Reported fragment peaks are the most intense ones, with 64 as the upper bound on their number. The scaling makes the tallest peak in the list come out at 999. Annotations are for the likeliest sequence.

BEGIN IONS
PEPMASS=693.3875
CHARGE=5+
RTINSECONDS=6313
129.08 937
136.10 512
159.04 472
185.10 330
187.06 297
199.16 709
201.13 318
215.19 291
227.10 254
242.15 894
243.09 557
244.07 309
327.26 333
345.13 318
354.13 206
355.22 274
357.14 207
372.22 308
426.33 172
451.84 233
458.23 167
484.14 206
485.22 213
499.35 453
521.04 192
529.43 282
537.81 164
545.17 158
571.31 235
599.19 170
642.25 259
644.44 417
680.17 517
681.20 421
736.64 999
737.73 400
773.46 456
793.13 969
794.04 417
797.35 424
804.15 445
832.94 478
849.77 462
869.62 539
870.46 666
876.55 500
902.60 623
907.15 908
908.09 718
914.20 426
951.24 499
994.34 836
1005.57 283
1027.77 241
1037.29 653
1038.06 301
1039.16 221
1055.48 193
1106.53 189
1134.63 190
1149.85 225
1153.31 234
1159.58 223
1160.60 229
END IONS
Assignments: b2 at 129.08 | b3 at 242.15 | b4 at 355.22 | b5 at 484.14 | y4 at 529.43 | y5 at 644.44 | y12^2+ at 736.64 | y6 at 773.46 | y13^2+ at 793.13 | y21^3+ at 832.94 | y15^2+ at 907.15 | y24^3+ at 951.24 | y17^2+ at 1027.77 | y26^3+ at 1037.29 | b29^3+ or y28-H2O^3+ at 1106.53 | y9 at 1159.58
Candidates, best first:
1. GALIEELLQAKQDLQDLLIAKEEQEDLLRK [0.99]
Formula: C152H260N40O51; Mass error: +0.9 ppm; Matched intensity: 34%; Cleavages seen: 14 of 29; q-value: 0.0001; Taxon: Mus musculus; Measured neutral mass: 3461.901 Da

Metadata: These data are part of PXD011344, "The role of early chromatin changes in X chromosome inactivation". The sample was taken from Mus musculus. Nuclear extracts, anti-FLAG M2 magnetic bead IP, on-bead trypsin/LysC digestion, C18 StageTip desalting; nano-LC on 50 cm C18 column, 100 min gradient, Orbitrap Fusion with HCD fragmentation and ion trap MS2; label-free quantification. Conditions of this sample: strain: TX1072 female embryonic stem cell line or derived clone; material: embryonic stem cell nuclear extract; extract: anti-FLAG immunoprecipitation, on-bead digest. Peptides were produced with trypsin as the protease. Data were collected with HCD fragmentation on Orbitrap Fusion. The fragment scans are low resolution (about ±0.5 m/z).